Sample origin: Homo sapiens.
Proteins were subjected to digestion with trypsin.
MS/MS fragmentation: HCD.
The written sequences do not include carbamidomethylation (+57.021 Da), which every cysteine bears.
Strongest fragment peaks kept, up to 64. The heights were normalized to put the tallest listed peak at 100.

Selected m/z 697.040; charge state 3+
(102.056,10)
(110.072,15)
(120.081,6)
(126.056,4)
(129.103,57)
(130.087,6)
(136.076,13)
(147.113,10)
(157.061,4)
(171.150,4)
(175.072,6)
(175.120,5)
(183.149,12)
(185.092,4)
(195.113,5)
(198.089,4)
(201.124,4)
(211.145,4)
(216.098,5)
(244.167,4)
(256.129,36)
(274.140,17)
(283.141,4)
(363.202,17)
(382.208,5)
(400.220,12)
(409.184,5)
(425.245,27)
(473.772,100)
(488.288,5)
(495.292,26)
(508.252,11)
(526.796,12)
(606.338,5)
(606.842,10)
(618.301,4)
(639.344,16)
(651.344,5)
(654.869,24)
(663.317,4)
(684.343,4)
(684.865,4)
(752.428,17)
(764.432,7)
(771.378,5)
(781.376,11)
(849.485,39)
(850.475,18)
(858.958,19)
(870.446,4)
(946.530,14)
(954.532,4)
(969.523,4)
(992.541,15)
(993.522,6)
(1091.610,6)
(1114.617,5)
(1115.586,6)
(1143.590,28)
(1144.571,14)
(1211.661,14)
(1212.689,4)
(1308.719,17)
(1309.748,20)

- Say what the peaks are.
  y(1)+ 147.113, y(2)+ 244.167, y(5)+ 495.292, y(7)+ 639.344, y(8)+ 752.428, y(9)+ 849.485, y(9)++ 425.245, y(10)+ 946.530, y(10)++ 473.772, y(12)+ 1114.617, y(13)+ 1211.661, y(13)++ 606.338, y(14)+ 1308.719, y(14)++ 654.869, y(18)++ 858.958, b(2)+ 175.072, b(3)+ 274.140, b(8)+ 781.376, b(12)+ 1143.590, y(1)-H2O+ 129.103, y(1)-NH3+ 130.087, y(21)-H2O++ 992.541, b(2)-H2O+ 157.061, b(3)-H2O+ 256.129, a(12)+ 1115.586, internal-PL-CO 183.149, internal-SP 185.092, internal-PP 195.113, internal-PL 211.145, internal-PPPA 363.202, internal-SPSH 409.184, H immonium 110.072

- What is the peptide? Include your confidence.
  SSVVSPSHPPPAPPLGSPPGPK, probability 99%
Likely also present: GDKVDILYNNIK (2+), giving b(4)+ 400.220, y(5)+ 651.344, y(6)+ 764.432, y(9)+ 1091.610